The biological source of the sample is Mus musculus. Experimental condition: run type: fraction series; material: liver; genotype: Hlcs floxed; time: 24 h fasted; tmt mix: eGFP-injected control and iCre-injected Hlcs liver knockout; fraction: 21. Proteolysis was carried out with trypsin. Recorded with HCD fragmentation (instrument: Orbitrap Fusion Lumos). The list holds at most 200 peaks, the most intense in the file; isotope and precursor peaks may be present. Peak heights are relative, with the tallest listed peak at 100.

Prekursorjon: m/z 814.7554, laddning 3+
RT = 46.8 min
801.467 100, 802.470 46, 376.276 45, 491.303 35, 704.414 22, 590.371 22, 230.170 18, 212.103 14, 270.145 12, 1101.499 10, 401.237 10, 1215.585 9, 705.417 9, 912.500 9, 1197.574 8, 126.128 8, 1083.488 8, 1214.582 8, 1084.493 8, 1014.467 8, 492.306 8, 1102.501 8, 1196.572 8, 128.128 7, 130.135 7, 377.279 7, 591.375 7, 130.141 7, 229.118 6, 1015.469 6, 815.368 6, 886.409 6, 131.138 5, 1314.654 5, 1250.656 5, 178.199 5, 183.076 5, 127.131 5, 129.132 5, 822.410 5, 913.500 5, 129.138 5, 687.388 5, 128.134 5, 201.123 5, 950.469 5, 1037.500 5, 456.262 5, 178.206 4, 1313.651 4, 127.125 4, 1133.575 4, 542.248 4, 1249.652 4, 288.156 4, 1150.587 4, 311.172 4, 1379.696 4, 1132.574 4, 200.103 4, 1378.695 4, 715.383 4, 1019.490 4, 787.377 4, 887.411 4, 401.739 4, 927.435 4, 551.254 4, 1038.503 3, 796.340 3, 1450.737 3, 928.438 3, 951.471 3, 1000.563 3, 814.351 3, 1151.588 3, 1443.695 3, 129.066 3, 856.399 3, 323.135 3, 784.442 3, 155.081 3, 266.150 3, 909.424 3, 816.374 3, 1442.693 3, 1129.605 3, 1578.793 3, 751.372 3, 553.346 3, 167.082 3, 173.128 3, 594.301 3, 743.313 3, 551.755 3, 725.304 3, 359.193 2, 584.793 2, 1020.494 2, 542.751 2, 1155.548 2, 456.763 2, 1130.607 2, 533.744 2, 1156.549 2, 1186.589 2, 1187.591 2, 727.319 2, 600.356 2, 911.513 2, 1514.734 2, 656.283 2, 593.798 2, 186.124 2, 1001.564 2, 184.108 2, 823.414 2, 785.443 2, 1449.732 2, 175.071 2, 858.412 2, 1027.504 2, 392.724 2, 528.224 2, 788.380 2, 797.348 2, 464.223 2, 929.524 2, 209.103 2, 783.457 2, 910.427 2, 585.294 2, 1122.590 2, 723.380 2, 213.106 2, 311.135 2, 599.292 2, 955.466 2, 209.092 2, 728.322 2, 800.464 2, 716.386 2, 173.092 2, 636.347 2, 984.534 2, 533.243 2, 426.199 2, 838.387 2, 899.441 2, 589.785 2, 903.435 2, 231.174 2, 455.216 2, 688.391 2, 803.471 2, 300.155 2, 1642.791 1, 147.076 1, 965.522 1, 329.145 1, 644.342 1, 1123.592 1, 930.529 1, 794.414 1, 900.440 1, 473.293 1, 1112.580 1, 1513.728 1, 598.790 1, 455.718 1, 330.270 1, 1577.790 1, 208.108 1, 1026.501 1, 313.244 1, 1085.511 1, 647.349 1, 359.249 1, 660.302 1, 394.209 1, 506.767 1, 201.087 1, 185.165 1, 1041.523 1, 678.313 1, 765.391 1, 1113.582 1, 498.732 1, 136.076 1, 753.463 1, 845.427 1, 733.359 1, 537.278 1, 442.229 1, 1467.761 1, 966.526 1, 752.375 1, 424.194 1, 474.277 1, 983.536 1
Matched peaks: reporter ion 126.13, reporter ion 127.13, reporter ion 127.13, reporter ion 128.13, reporter ion 128.13, reporter ion 129.13, reporter ion 129.14, reporter ion 130.14, reporter ion 130.14, reporter ion 131.14, a(2) 147.08, int(AT-18) 155.08, int(AT) 173.09, int(SL-28) 173.13, b(2) 175.07, int(EA-18) 183.08, int(PN-28) 184.11, int(AQ) 200.10, int(EA) 201.09, int(SL) 201.12, int(AH) 209.10, int(PN) 212.10, int(PN) M+1 213.11, int(VE) 229.12, cleaved tag 230.17, cleaved tag M+1 231.17, b(3)-18 270.15, b(3) 288.16, int(VEA) 300.16, int(EAQ-18) 311.14, int(PNV) 311.17, int(EAQ) 329.15, b(4) 359.19, y(1)-17 359.25, y(1) 376.28, y(1) M+1 377.28, y(5)-17^2 392.72, y(5)^2 401.24, y(5)^2 M+1 401.74, int(HAQS) 424.19, int(EAQP) 426.20, b(5)-18 442.23, y(6)-18^2 456.26, y(6)-18^2 M+1 456.76, y(2)-18 473.29, y(2)-17 474.28, y(2) 491.30, y(2) M+1 492.31, b(10)-18^2 498.73, b(11)-18^2 542.25, b(11)-18^2 M+1 542.75, b(11)^2 551.25, b(11)^2 M+1 551.76, y(3) 590.37, y(3) M+1 591.38, b(12)-18^2 598.79, b(12)-18^2 M+1 599.29, b(7)-18 660.30, b(7) 678.31, y(4)-17 687.39, y(4)-17 M+1 688.39, y(4) 704.41, y(4) M+1 705.42, b(8)-64 751.37, b(8)-64 M+1 752.38, y(5)-18 783.46, y(5)-17 784.44, y(5)-17 M+1 785.44, y(5) 801.47, y(5) M+1 802.47, y(5) M+2 803.47, b(9)-64 822.41, b(9)-64 M+1 823.41, a(9) 858.41, b(9) 886.41, b(9) M+1 887.41, y(6)-18 911.51, y(6)-17 912.50, y(6)-17 M+1 913.50, y(6) 929.52, y(6) M+1 930.53, b(10)-64 950.47, b(10)-64 M+1 951.47, y(7)-17 983.54, y(7) 1000.56, y(7) M+1 1001.56, b(10) 1014.47, b(10) M+1 1015.47, b(11)-64 1037.50, b(11)-64 M+1 1038.50, b(11)-18 1083.49, b(11)-18 M+1 1084.49, b(11) 1101.50, b(11) M+1 1102.50, y(8)-17 1112.58, y(8)-17 M+1 1113.58, y(8) 1129.61, y(8) M+1 1130.61, b(12)-64 1150.59, b(12)-64 M+1 1151.59, a(12) 1186.59, a(12) M+1 1187.59, b(12)-18 1196.57, b(12)-18 M+1 1197.57, b(12) 1214.58, b(12) M+1 1215.59, b(13)-64 1249.65, b(13)-64 M+1 1250.66, b(13) 1313.65, b(13) M+1 1314.65, b(14)-64 1378.70, b(14)-64 M+1 1379.70, b(14) 1442.69, b(14) M+1 1443.70, b(15)-64 1449.73, b(15)-64 M+1 1450.74, b(15) 1513.73, b(15) M+1 1514.73, b(16)-64 1577.79
Likeliest peptide: SSLATM[Oxidation]AHAQSLVEAQPNVDK[TMT6plex]
Chance of being right: 95%
PTMs: oxidation on M6 and a TMT 6/10/11-plex tag on K21; Molecular formula: C100[13C]4H173N28[15N]O36S; Calculated monoisotopic mass: 2441.2423 Da; Matched intensity: 81%; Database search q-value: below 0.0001; Protein match: 2-oxoglutarate dehydrogenase complex component E1 (Ogdh, Q60597); Residues: 102-122; Protein's organism: Mus musculus; Residues the ladder does not order: T5-A7, H8-A9